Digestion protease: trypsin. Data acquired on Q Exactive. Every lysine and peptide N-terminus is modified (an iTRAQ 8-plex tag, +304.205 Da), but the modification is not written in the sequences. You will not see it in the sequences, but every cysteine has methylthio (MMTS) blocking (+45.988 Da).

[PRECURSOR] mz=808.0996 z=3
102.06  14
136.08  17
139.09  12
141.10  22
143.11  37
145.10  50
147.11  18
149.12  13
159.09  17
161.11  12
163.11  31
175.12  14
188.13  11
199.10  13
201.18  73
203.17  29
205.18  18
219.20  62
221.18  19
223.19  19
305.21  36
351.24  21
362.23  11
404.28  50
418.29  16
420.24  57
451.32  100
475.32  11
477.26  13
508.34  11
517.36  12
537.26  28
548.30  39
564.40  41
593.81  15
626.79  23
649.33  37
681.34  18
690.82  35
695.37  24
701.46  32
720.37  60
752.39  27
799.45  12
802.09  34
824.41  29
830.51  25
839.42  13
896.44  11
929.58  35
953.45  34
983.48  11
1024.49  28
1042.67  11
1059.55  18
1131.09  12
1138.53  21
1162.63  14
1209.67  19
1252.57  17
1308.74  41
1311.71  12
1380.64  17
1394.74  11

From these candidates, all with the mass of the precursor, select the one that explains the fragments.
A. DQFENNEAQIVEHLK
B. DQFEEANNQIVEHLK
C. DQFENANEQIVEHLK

DQFEEANNQIVEHLK, listed as B. Matched b and y fragment ions: 13 for A, 16 for B and 13 for C.

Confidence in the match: high
Fragment annotation: {"102.06": "imm. E", "305.21": "whole tag", "351.24": "y3++", "420.24": "b1", "451.32": "y1", "548.30": "b2", "564.40": "y2", "695.37": "b3", "701.46": "y3", "802.09": "precursor-H2O+++", "824.41": "b4", "830.51": "y4", "929.58": "y5", "953.45": "b5", "1024.49": "b6", "1042.67": "y6", "1138.53": "b7", "1252.57": "b8", "1380.64": "b9"}